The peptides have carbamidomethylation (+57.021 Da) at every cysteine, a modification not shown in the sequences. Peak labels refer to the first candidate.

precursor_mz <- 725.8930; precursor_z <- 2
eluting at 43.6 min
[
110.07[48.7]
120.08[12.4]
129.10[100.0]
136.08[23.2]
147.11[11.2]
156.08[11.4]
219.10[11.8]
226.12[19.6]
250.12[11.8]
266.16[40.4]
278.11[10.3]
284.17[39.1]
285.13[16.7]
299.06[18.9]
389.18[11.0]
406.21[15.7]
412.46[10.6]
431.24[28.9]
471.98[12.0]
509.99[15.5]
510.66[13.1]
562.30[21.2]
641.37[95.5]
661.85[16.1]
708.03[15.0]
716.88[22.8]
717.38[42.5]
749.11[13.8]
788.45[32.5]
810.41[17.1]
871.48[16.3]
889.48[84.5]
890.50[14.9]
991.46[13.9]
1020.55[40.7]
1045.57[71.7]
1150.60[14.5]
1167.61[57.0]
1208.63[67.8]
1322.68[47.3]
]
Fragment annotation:
147.11 y1
284.17 y2
431.24 y3
641.37 y5
788.45 y6
889.48 y7
1045.57 y9
1208.63 y10
1322.68 y11
661.85 y11++
406.21 b3
562.30 b5
810.41 b7
1020.55 b9
1167.61 b10
129.10 y1-H2O
266.16 y2-H2O
871.48 y7-H2O
226.12 b2-NH3
389.18 b3-NH3
1150.60 b10-NH3
716.88 parent-H2O++
717.38 parent-NH3++
250.12 internal-NY-CO
278.11 internal-NY
285.13 internal-FH
110.07 immonium H
120.08 immonium F
136.08 immonium Y
Rank 1: KNYGVTFPIFHK (prob. 99%)
Mods: none
Chemical formula: C71H103N17O16
Mass error: -3.7 ppm
Intensity explained: 87%
Cleavages seen: 9 of 11
Protein: Probable glutathione peroxidase 8 (GPX8, Q8TED1)
Residues: 128-139
Organism: Homo sapiens
Measured neutral mass: 1449.771 Da
Residues the ladder does not order: G4-V5, P8-I9

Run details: This one is from Homo sapiens. Enzyme: trypsin. Frag. method: HCD.